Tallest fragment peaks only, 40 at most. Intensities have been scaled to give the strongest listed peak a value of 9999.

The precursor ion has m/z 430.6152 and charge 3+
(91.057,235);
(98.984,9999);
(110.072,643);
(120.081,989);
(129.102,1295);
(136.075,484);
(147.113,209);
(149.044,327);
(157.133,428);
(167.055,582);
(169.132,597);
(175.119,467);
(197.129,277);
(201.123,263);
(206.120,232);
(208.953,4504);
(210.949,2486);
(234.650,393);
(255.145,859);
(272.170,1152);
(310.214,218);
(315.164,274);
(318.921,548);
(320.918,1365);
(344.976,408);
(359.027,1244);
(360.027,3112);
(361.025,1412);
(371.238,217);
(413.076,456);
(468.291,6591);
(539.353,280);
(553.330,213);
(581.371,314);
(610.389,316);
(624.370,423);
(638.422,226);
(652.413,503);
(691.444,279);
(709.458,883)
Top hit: LKSPLVAIPVPR
Assignment confidence: 90%
Competing matches: LKSPLVALPVPR (5%)
Mods: none
Elemental formula: C61H108N16O14
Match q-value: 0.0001
Observed mass: 1288.824 Da
Stretches of unproven order: L1-L5
Matched peaks (best match): 175.119 is y1 | 272.170 is y2 | 371.238 is y3 | 468.291 is y4 | 234.650 is y4^2 | 581.371 is y5 | 652.413 is y6 | 539.353 is b5 | 638.422 is b6 | 709.458 is b7 | 255.145 is y2-17 | 691.444 is b7-18 | 310.214 is int. PLV

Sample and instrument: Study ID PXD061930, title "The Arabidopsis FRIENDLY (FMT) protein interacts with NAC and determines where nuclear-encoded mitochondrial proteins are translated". Sample organism: Arabidopsis thaliana. Experimental condition: material: seedlings; time: 8 days growth, 6 h biotin labelling; medium: liquid medium; extract: streptavidin-purified biotinylated proteins, on-bead trypsin digest. Digestion enzyme: trypsin. Measurements were performed with Q Exactive Plus as the instrument.